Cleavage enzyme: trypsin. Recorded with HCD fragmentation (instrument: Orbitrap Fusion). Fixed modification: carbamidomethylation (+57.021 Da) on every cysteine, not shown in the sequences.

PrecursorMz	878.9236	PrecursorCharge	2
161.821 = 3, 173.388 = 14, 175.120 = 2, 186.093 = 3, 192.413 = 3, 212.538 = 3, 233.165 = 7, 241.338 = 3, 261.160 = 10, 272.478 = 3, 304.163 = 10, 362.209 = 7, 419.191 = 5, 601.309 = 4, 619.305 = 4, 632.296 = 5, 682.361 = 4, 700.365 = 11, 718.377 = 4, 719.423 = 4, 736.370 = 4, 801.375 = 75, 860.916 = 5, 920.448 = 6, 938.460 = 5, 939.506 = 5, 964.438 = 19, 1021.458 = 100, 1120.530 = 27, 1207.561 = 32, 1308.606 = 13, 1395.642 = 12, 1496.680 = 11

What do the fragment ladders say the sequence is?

The precursor's neutral mass is 1755.833 Da, given m/z 878.9236 and charge 2+.

The y-ion series, read from the C-terminus, with a start of 19.018 (water plus a proton):
y1 175.120: +156.102 = R
y2 304.163: +129.043 = E
y3 419.191: +115.028 = D
y(n) 801.375: +382.184 = a gap (residues unknown)
y(n) 964.438: +163.063 = Y
y(n) 1021.458: +57.020 = G
y(n) 1120.530: +99.072 = V
y(n) 1207.561: +87.031 = S
y(n) 1308.606: +101.045 = T
y(n) 1395.642: +87.036 = S
y(n) 1496.680: +101.038 = T
Intact peptide (MH+) less the final y ion: 260.16 = possibly F + L/I

b series, reading in from the N-terminus, initial value a proton (1.007):
b2 261.160: +260.153 = possibly F + L/I
b3 362.209: +101.049 = T

These steps get as far as [260.153 Da]TSTSVGY[382.184 Da]DER, leaving the gaps open.

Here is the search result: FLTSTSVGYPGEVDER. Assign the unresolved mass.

260.153: FL, 260.152 by calculation
382.184: PGEV, 382.185 by calculation
Peptide mass: 1755.832 Da (calculated).

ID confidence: 99%
Labelled peaks:
| m/z | ion |
|---|---|
| 175.12 | y1 +R |
| 304.16 | y2 +E |
| 419.19 | y3 +D |
| 801.38 | y7 |
| 964.44 | y8 +Y |
| 1021.46 | y9 +G |
| 1120.53 | y10 +V |
| 1207.56 | y11 +S |
| 1308.61 | y12 +T |
| 1395.64 | y13 +S |
| 1496.68 | y14 +T |
| 261.16 | b2 +FL |
| 362.21 | b3 +T |
| 619.31 | b6-H2O |
| 718.38 | b7-H2O |
| 938.46 | b9-H2O |
| 233.17 | a2 |